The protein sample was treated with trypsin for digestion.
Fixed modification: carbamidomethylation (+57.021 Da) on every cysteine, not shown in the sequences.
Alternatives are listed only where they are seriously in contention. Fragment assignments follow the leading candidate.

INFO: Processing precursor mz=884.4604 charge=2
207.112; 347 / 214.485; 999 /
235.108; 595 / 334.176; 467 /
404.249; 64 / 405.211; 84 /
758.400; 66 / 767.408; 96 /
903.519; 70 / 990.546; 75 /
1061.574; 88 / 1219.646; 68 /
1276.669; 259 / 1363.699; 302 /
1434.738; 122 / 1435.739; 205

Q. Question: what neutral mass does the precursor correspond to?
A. M = (m/z − 1.00728) × 2 = 1766.906 Da.

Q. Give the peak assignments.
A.
207.112: a2
235.108: b2
334.176: b3
404.249: y3
405.211: b4
758.400: y16-H2O^2+
767.408: y16^2+
903.519: y8
990.546: y9
1061.574: y10
1219.646: y12
1276.669: y13
1363.699: y14
1434.738: y15
1435.739: y15 13C

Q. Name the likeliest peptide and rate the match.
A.
1. SFVASGGTASLDSAIEKK (prob. 0.99)

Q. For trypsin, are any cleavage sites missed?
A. 1 missed, following K17.

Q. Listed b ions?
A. b2, b3 and b4.

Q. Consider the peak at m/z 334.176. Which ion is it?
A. Peak m/z 334.176 -> b3: the first 3 residues (SFV), charge 1+.